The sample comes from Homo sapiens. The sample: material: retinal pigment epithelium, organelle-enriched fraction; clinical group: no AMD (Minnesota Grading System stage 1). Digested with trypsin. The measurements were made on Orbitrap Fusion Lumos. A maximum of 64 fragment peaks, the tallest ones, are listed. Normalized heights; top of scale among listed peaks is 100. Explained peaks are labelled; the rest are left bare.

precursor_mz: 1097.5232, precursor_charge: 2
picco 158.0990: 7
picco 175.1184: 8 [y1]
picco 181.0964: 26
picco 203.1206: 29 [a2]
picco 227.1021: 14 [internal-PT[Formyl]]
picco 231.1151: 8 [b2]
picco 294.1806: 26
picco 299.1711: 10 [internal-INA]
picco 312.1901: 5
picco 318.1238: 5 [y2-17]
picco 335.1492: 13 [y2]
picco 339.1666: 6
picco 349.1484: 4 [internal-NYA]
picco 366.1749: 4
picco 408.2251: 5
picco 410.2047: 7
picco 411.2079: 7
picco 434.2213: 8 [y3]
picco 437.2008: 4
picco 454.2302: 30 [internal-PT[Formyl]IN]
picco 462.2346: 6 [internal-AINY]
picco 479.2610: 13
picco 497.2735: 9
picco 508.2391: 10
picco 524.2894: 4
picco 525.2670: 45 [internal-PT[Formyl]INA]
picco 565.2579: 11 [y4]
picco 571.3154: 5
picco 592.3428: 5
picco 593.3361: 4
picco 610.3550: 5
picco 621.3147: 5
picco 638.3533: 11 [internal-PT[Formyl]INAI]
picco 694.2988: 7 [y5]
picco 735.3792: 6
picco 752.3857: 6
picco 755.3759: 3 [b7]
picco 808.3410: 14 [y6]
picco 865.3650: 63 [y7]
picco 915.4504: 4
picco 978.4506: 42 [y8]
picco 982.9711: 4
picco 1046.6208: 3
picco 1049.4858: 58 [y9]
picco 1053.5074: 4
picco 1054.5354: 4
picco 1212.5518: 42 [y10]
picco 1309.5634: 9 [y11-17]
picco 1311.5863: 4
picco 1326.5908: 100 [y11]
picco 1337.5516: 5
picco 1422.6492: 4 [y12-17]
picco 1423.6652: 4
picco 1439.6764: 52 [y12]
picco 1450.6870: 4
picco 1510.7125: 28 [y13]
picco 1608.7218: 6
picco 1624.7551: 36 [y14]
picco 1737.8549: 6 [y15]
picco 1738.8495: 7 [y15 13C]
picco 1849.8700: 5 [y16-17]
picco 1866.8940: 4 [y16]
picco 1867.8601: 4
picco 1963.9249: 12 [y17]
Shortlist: {"MVPT[Formyl]INAINYALGNEMVC[Carbamidomethyl]R": "highly likely"}
Modifications: formylation on T4 and carbamidomethylation on C18 | Molecular formula: C93H152N26O29S3 | Calculated mass: 2193.0381 Da | Share of listed intensity explained: 76% | Bond coverage: 17 of 18 | From protein: RPE-retinal G protein-coupled receptor (RGR, P47804) | Protein positions: 256-274 | Precursor neutral mass: 2193.032 Da | Residues the ladder does not order: M1-V2